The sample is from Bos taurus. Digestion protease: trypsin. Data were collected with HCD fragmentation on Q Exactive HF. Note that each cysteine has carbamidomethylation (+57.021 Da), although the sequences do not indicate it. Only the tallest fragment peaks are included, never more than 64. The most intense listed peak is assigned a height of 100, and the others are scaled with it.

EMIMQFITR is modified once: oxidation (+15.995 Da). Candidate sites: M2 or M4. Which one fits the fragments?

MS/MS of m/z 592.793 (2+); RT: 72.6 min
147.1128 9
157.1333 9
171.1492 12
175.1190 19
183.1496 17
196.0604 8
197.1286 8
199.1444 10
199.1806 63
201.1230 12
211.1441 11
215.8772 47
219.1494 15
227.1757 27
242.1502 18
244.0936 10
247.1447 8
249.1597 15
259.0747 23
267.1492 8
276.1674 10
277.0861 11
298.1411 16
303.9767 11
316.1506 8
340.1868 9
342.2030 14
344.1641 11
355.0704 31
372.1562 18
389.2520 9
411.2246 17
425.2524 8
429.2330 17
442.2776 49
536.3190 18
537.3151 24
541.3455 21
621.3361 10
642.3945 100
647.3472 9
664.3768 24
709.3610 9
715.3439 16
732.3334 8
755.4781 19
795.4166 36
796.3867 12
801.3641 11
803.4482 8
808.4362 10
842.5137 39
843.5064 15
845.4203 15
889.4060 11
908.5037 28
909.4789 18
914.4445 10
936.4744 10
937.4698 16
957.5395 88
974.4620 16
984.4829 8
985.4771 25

The modification is assigned to M2: EM(ox)IMQFITR. What is seen for b2 at 277.0861, y6 at 795.4166 and y7 at 908.5037 fits M2 and does not fit M4.

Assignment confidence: near certain
Fragment annotation:
mz,ion
175.1190,y1
259.0747,b2-18
276.1674,y2
277.0861,b2
372.1562,b3-18
389.2520,y3
536.3190,y4
647.3472,y5-17
664.3768,y5
795.4166,y6
845.4203,b7-64
908.5037,y7